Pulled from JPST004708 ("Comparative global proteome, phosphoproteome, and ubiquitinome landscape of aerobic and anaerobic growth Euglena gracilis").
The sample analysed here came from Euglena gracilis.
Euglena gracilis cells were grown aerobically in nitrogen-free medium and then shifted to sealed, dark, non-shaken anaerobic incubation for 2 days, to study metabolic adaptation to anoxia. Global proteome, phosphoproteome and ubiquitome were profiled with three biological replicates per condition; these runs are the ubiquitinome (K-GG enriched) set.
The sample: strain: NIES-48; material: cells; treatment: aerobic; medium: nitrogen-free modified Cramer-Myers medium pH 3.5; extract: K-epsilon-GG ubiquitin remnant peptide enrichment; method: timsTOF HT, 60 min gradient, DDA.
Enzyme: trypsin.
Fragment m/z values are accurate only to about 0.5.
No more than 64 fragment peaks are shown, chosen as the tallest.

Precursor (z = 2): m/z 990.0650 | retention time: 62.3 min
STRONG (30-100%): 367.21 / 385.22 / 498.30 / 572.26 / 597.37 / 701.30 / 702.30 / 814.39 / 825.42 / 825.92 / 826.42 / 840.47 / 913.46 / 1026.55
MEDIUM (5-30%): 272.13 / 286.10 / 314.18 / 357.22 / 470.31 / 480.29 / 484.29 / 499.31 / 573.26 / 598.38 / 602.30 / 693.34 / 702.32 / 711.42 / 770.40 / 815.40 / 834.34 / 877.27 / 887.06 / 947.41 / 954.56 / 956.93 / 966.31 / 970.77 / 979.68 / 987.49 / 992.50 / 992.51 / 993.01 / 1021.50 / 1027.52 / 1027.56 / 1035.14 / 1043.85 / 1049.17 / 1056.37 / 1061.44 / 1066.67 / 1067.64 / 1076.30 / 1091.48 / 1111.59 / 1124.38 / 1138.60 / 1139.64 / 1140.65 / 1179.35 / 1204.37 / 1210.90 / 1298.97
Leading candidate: AISLIVNELLVIEFYSR
Est. probability: 99%
Other candidates: none found
Modifications: none
Calculated monoisotopic mass: 1978.1139 Da
Bonds covered: 12 of 16
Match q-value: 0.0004
Explained peaks: 272.13 (b3); 357.22 (a4); 367.21 (b4-H2O); 385.22 (b4); 470.31 (a5); 480.29 (b5-H2O); 498.30 (b5); 499.31 (b5 M+1); 572.26 (y4); 573.26 (y4 M+1); 597.37 (b6); 598.38 (b6 M+1); 693.34 (b7-H2O); 701.30 (y5); 711.42 (b7); 814.39 (y6); 815.40 (y6 M+1); 840.47 (b8); 913.46 (y7); 954.56 (y16++); 1026.55 (y8); 1027.52 (y8 M+1); 1066.67 (b10); 1139.64 (y9)